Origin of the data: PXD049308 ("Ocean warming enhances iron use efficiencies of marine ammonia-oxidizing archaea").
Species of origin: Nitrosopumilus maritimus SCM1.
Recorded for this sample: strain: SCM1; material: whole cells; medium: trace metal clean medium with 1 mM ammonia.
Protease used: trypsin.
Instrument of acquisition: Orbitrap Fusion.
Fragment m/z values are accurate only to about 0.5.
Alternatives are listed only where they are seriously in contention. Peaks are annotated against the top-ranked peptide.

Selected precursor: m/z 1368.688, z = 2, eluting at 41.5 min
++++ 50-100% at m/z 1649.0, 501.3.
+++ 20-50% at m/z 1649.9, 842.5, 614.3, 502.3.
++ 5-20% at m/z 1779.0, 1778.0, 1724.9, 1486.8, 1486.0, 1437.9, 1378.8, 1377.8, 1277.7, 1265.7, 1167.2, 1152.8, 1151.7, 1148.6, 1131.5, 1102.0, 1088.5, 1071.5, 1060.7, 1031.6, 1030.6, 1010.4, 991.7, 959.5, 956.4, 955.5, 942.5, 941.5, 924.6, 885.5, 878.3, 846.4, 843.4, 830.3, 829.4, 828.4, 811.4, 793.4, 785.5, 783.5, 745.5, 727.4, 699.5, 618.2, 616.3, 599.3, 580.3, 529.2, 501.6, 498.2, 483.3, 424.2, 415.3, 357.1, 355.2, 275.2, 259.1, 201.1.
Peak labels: 275.2 = y(2)+ +QK | 501.3 = y(4)+ +PE | 614.3 = y(5)+ +L | 727.4 = y(6)+ +L | 842.5 = y(7)+ +D | 941.5 = y(8)+ +V | 1151.7 = y(10)+ +PI | 1265.7 = y(11)+ +N | 1437.9 = y(13)+ +TA | 1649.0 = y(15)+ +PN | 1778.0 = y(16)+ +E | 1010.4 = y(18)++ +EI | 415.3 = b(4)+ | 529.2 = b(5)+ +N | 616.3 = b(6)+ +S | 846.4 = b(8)+ +TE | 959.5 = b(9)+ +I | 1088.5 = b(10)+ +E | 483.3 = y(4)-H2O+ | 599.3 = b(6)-NH3+ | 699.5 = b(7)-H2O+ | 828.4 = b(8)-H2O+ | 1071.5 = b(10)-NH3+ | 201.1 = a(2)+ | 843.4 = y(7)+ isotope | 1152.8 = y(10)+ isotope | 1649.9 = y(15)+ isotope | 1779.0 = y(16)+ isotope
Call: LDDANSTEIEPNTANPIVDLLPEQK
How sure: confident, 99%
Other contenders: n/a
Modified residues: none; Elemental formula: C117H190N30O45; Bond coverage: 16 of 24; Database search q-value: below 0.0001; From protein: CTP synthase (pyrG, A9A2A4); Organism: Nitrosopumilus maritimus